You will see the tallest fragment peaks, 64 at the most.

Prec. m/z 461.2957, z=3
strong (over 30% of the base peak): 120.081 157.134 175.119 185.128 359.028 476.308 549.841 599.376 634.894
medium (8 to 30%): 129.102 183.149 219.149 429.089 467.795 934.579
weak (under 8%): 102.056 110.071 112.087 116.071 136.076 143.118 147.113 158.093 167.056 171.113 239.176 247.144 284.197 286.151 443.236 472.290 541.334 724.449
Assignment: LAVFPIRLPSLR (confidence 0.99)
Theoretical neutral mass: 1380.8605 Da
Matched intensity: 80%
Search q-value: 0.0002
Source protein: Sigma-54 dependent DNA-binding response regulator (MXAN_4196, Q1D4Q2)
Neutral mass: 1380.865 Da
What each peak is:
175.119: y1 +R
472.290: y4 +PSL
476.308: y8 2+
549.841: y9 2+ +F
599.376: y10 2+ +V
634.894: y11 2+ +A
185.128: b2 +LA
284.197: b3 +V
158.093: y1-NH3
724.449: y6-NH3
934.579: y8-NH3
467.795: y8-NH3 2+
541.334: y9-NH3 2+
157.134: a2
143.118: internal-AV-CO
171.113: internal-AV
219.149: internal-VF-CO
247.144: internal-VF
112.087: imm(R-NH3)
120.081: imm(F)

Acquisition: The sample was taken from Myxococcus xanthus DK 1622. The protein sample was treated with trypsin for digestion. Tandem mass spectra were obtained on Q Exactive.